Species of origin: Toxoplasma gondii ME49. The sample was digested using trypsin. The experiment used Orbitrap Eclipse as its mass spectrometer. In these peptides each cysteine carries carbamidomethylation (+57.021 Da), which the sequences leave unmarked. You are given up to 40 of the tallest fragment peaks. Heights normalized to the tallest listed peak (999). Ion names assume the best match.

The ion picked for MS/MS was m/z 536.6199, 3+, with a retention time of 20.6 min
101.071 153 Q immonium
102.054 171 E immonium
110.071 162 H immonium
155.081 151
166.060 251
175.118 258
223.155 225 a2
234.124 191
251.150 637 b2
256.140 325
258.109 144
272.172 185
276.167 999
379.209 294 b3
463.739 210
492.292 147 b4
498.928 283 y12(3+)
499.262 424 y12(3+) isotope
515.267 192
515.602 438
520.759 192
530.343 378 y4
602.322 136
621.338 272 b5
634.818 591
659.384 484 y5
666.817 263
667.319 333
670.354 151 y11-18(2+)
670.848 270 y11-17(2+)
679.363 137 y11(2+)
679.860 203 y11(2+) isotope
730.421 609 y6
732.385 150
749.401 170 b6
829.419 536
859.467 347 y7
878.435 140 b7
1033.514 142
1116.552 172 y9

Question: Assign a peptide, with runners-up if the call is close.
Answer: LHQLEQEAEQVRK
Confidence: very high